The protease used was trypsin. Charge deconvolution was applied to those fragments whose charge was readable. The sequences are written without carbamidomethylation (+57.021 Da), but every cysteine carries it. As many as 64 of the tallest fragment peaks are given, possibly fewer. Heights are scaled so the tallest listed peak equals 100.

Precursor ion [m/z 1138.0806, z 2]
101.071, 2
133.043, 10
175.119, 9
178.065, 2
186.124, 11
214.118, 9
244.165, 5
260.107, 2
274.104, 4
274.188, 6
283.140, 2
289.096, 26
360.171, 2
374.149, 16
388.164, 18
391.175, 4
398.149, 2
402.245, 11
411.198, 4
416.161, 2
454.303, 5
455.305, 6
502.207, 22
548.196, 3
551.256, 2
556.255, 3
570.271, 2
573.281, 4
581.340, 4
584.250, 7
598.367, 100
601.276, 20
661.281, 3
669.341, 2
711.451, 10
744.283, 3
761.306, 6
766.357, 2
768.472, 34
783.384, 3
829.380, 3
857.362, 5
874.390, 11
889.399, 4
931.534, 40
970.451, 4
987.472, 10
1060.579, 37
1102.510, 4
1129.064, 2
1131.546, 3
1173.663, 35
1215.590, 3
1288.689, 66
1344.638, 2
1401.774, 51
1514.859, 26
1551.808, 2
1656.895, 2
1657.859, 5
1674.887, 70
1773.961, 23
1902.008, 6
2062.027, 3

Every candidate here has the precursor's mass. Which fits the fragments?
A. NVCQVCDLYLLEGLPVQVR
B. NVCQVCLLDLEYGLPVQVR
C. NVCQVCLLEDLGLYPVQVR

NVCQVCLLDLEYGLPVQVR, option B.

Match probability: 0.99
Fragment ions:
  175.119 y1+
  274.188 y2+
  402.245 y3+
  598.367 y5+
  711.451 y6+
  768.472 y7+
  931.534 y8+
  1060.579 y9+
  1173.663 y10+
  1288.689 y11+
  1401.774 y12+
  1514.859 y13+
  1674.887 y14+
  1773.961 y15+
  1902.008 y16+
  214.118 b2+
  374.149 b3+
  502.207 b4+
  601.276 b5+
  761.306 b6+
  874.390 b7+
  987.472 b8+
  1102.510 b9+
  1215.590 b10+
  1344.638 b11+
  581.340 y5-NH3+
  1657.859 y14-NH3+
  584.250 b5-NH3+
  744.283 b6-NH3+
  857.362 b7-NH3+
  970.451 b8-NH3+
  186.124 a2+
  573.281 a5+
  260.107 internal-VC
  289.096 internal-CQ
  388.164 internal-VCQ
  548.196 internal-CQVC
  101.071 Imm-Q
  133.043 Imm-C(cam)